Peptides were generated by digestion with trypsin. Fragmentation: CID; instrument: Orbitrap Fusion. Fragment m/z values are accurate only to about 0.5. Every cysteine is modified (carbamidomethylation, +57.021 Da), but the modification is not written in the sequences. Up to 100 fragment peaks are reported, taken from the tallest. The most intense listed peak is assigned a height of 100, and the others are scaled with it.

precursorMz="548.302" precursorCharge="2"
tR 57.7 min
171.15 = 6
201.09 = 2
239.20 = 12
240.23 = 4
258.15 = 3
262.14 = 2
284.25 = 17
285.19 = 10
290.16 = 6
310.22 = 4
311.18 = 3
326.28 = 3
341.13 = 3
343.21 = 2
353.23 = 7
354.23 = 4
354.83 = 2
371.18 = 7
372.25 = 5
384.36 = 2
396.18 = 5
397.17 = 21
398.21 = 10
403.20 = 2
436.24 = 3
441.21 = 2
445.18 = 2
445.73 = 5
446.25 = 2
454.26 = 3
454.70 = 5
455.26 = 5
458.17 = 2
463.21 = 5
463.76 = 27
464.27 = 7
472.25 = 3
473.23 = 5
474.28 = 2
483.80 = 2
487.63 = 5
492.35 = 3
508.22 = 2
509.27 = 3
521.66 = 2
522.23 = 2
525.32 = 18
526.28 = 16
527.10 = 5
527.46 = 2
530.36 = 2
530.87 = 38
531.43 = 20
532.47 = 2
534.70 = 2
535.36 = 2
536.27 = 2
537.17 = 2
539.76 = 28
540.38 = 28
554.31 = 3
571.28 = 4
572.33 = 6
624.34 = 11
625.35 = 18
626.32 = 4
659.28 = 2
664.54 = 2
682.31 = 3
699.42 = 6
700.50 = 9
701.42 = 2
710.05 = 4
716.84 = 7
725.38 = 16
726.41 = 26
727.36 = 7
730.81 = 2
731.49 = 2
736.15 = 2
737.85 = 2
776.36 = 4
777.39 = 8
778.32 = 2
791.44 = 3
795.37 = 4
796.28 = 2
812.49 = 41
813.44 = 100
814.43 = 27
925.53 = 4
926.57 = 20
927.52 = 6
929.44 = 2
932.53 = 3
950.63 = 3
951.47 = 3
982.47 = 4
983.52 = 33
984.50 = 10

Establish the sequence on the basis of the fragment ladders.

Precursor (2+) at m/z 548.302: neutral mass 1094.589 Da.

y series, read from the C-terminus, starting from water plus a proton (19.018):
y2 310.22: +291.20 = a mass that would fit C(+57.02) + M, or K/Q + Y
y3 397.17: +86.95 = S
y4 525.32: +128.15 = K/Q
y5 624.34: +99.02 = V
y6 725.38: +101.04 = T
y7 812.49: +87.11 = S
y8 925.53: +113.04 = L/I
y9 982.47: +56.94 = G
Intact peptide (MH+) less the final y ion: 113.13 = L/I

b series, read from the N-terminus, starting from a proton (1.007):
b2 171.15: +170.14 = a mass that would fit A + V, or G + L/I
b3 284.25: +113.10 = L/I
b4 371.18: +86.93 = S
b5 472.25: +101.07 = T
b6 571.28: +99.03 = V
b7 699.42: +128.14 = K/Q
Last b ion to whole peptide (MH+, less water): 378.17 = residues not identified by this step

The steps fix LGLSTV(K/Q)S<gap 291.20>, where a mass stands for residues that they leave open. Each L may be isoleucine.

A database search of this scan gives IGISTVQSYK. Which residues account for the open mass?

291.20 = YK (calculated 291.158)
The peptide's calculated mass is 1094.597 Da.

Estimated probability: 0.99
Annotation:
y2 310.22
y3 397.17
y4 525.32
y5 624.34
y6 725.38
y7 812.49
y8 925.53
y9 982.47
b2 171.15
b3 284.25
b4 371.18
b5 472.25
b6 571.28
b7 699.42
y4-NH3 508.22
y7-NH3 795.37
b4-H2O 353.23
b5-H2O 454.26
b7-NH3 682.31
b9-NH3 932.53
y7-NH3 isotope 796.28